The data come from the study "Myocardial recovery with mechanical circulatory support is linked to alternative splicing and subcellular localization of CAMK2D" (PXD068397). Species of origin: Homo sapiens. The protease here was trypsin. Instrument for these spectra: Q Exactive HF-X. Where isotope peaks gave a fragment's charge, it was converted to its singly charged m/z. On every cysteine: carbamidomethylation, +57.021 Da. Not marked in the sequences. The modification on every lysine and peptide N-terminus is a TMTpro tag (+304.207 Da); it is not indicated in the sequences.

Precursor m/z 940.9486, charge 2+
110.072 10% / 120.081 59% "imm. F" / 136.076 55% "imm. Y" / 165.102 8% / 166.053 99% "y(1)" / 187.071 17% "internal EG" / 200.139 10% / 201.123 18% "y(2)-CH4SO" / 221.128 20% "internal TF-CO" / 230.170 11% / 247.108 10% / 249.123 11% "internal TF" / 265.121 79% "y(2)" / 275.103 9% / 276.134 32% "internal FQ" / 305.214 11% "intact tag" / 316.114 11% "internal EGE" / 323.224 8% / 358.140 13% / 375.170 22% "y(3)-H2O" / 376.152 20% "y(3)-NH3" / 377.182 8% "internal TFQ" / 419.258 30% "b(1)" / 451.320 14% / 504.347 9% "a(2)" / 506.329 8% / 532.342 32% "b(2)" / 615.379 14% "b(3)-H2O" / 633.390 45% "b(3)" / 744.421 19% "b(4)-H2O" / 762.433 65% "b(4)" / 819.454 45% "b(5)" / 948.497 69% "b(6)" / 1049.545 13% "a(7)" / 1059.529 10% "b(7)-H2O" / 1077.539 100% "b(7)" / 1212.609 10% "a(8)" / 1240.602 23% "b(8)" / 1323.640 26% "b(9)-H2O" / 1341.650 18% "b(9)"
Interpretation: NLTEGEEYTFQVM[Oxidation] (prob. 0.99)
Modified residues: oxidation on M13; Share of listed intensity explained: 91%; Backbone bonds with an ion: 11 of 12; Source protein: Titin (TTN, Q8WZ42); Position in protein: 21953-21965; Precursor neutral mass: 1879.883 Da; Termini: one end was not made by the enzyme